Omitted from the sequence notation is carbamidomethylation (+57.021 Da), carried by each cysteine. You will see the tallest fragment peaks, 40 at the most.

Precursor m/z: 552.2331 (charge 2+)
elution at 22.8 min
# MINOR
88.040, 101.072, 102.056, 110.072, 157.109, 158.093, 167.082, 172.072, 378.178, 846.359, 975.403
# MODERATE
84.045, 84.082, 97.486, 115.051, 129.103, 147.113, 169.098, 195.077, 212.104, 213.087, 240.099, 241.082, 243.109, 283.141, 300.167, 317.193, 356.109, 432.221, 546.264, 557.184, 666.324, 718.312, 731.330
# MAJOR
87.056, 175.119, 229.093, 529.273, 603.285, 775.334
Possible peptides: {"QEDSDPDAAR": "99%"}
Elemental formula: C42H66N14O21
Observed mass: 1102.452 Da
Residues the ladder does not order: S4-D5
Identified fragments:
175.119	y1 +R
317.193	y3 +AA
432.221	y4 +D
529.273	y5 +P
731.330	y7 +SD
846.359	y8 +D
975.403	y9 +E
157.109	y1-18
158.093	y1-17
300.167	y3-17
240.099	b2-18
241.082	b2-17
356.109	b3-17
557.184	b5-18
101.072	a1
84.045	E-18 immonium
88.040	D immonium
102.056	E immonium
Likely also present: GGNVGDGGGAADR [z=2] - b2 115.051, b3 229.093, y6 546.264, y7 603.285, y8 718.312, y9 775.334

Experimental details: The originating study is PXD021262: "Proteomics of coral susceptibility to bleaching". Experimental condition: organism: Montipora capitata; material: coral tissue and skeletal matrix. Digest: trypsin. Acquisition details: instrument Q Exactive, fragmentation HCD.